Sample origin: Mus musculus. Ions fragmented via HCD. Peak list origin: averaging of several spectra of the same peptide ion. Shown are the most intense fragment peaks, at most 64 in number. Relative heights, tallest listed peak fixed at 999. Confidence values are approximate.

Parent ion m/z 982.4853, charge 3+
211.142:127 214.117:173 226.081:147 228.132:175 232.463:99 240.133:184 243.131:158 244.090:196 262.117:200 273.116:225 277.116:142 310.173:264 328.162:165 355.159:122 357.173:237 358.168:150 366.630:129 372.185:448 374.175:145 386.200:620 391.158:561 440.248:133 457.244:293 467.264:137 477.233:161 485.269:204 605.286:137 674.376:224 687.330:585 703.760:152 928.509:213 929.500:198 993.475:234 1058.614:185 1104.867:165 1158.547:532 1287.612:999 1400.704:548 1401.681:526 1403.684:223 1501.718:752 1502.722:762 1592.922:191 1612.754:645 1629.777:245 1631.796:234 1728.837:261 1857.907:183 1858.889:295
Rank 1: VSANLENVNFEVQTIEDDLKTEFYK (99%)
Molecular formula: C131H201N31O46; Calculated mass: 2944.4342 Da; Protein: Complement component C6 (C6, E9Q6D8); Species: Mus musculus; Residues the ladder does not order: V1-N4, E6-F10, L19-K20, T21-E22, Y24-K25
Interpreted peaks:
211.142 127 none
214.117 173 internal-NV
226.081 147 internal-EN-H2O
228.132 175 internal-NL
232.463 99 none
240.133 184 b(3)-H2O
243.131 158 internal-LE
244.090 196 internal-EN
262.117 200 internal-NF
273.116 225 internal-SAN
277.116 142 internal-FE
310.173 264 y(2)
328.162 165 internal-NVN
355.159 122 b(4)-NH3
357.173 237 internal-NLE
358.168 150 none
366.630 129 none
372.185 448 b(4)
374.175 145 none
386.200 620 internal-SANL
391.158 561 internal-NFE
440.248 133 none
457.244 293 y(3)
467.264 137 b(5)-H2O
477.233 161 none
485.269 204 b(5)
605.286 137 none
674.376 224 none
687.330 585 y(5)
703.760 152 none
928.509 213 y(7)
929.500 198 y(7) isotope
993.475 234 none
1058.614 185 none
1104.867 165 none
1158.547 532 y(9)
1287.612 999 y(10)
1400.704 548 y(11)
1401.681 526 none
1403.684 223 none
1501.718 752 y(12)
1502.722 762 y(12) isotope
1592.922 191 none
1612.754 645 y(13)-NH3
1629.777 245 y(13)
1631.796 234 none
1728.837 261 y(14)
1857.907 183 y(15)
1858.889 295 y(15) isotope